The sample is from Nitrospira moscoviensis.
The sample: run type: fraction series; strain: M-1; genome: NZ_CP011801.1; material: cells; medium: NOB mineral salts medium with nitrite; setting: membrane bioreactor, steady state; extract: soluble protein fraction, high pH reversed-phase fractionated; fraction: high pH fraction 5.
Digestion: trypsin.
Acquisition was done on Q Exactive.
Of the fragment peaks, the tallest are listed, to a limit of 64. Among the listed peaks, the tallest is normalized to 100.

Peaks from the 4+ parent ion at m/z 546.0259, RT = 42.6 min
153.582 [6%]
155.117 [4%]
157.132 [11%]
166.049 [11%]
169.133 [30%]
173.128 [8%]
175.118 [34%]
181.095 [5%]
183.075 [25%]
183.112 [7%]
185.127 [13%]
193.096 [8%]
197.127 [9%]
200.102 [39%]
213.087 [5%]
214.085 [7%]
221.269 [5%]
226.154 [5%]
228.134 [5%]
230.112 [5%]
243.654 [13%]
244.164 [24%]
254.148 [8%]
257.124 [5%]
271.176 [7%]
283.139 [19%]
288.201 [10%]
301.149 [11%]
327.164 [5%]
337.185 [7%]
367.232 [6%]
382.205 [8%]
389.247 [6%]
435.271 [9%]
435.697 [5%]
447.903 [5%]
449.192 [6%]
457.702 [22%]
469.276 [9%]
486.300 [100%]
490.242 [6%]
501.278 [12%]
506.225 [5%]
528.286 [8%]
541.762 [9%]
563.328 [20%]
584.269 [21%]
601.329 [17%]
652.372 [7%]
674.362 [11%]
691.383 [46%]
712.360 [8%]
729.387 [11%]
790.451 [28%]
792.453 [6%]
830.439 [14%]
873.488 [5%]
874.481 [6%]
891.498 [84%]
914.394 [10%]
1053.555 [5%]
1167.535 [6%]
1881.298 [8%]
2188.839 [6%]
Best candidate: KC[Carbamidomethyl]HLNTC[Carbamidomethyl]PVGIATQDPTLR
Certainty: 99%
PTMs: carbamidomethylation on C2 and carbamidomethylation on C7
Monoisotopic mass: 2180.0830 Da
Intensity explained: 38%
Precursor neutral mass: 2180.074 Da
Order not shown by the fragments: K1-N5, T6-C7, V9-G10, I11-A12
Assignments:
- 175.118: y1
- 243.654: y4^2+
- 254.148: int PVG
- 271.176: y2-NH3
- 288.201: y2
- 327.164: b5^2+
- 367.232: int PVGI
- 389.247: y3
- 449.192: b7-NH3^2+
- 457.702: b7^2+
- 469.276: y4-NH3
- 486.300: y4
- 506.225: b8^2+
- 541.762: prec-NH3^4+
- 584.269: b10^2+
- 601.329: y5
- 712.360: y6-NH3
- 729.387: y6
- 830.439: y7
- 914.394: b7
- 1053.555: y10-H2O
- 1167.535: b10
Likely interfering peptide: AQTVQQFLR (2+), giving b2 200.102, b3 301.149, y3 435.271, y4 563.328, y5 691.383, y6 790.451, y7 891.498